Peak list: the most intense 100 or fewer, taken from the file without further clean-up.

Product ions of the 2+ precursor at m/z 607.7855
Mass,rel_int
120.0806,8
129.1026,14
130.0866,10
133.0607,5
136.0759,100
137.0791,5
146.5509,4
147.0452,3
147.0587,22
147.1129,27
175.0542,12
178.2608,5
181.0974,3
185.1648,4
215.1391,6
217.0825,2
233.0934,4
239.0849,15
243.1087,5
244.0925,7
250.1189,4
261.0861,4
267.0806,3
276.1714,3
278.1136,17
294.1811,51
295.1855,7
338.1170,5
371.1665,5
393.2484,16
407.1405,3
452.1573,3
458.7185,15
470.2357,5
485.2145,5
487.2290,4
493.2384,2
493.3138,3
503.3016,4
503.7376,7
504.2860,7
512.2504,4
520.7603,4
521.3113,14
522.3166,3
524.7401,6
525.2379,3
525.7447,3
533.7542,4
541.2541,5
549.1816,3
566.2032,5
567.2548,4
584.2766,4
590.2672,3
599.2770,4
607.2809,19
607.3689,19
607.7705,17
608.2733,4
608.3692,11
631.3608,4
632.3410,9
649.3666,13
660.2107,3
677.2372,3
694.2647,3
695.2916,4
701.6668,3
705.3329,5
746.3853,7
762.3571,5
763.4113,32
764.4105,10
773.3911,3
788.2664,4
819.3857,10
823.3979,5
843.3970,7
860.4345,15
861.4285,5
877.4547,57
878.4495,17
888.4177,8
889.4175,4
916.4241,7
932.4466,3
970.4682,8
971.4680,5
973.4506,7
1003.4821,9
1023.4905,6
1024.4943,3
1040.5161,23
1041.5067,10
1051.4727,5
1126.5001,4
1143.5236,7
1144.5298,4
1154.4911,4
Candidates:
1. ACYNNQQVFK - very strong, 99%
Modified residues: none; Formula: C53H79N15O16S; Precursor error: +1.2 ppm; Bonds covered: 9 of 9; Source protein: Squalene synthase (FDFT1, P37268); Neutral mass: 1213.556 Da; Residues the ladder does not order: none
Fragment matches:
120.0806	F immonium
129.1026	y1-H2O
130.0866	y1-NH3
136.0759	Y immonium
137.0791	Y immonium 13C
147.0587	a2
147.1129	y1
175.0542	b2
239.0849	int CY-CO
243.1087	int NQ
250.1189	int YN-CO
267.0806	int CY
276.1714	y2-H2O
278.1136	int YN
294.1811	y2
295.1855	y2 13C
338.1170	b3
371.1665	int NQQ
393.2484	y3
452.1573	b4
470.2357	int NQQV
503.3016	y4-H2O
504.2860	y4-NH3
512.2504	y8-NH3 2+
520.7603	y8 2+
521.3113	y4
522.3166	y4 13C
549.1816	b5-NH3
566.2032	b5
599.2770	prec-NH3 2+
632.3410	y5-NH3
649.3666	y5
677.2372	b6-NH3
694.2647	b6
746.3853	y6-NH3
763.4113	y6
764.4105	y6 13C
860.4345	y7-NH3
877.4547	y7
1023.4905	y8-NH3
1024.4943	y8-NH3 13C
1040.5161	y8
1126.5001	y9-NH3
1143.5236	y9
1144.5298	y9 13C

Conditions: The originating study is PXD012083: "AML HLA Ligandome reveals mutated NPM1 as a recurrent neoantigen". The sample was obtained from Homo sapiens. Experimental condition: clinical group: acute myeloid leukemia; extract: HLA-bound peptides (immunoprecipitation). Peptides analyzed as is, no protease digest. Fragmentation mode: HCD.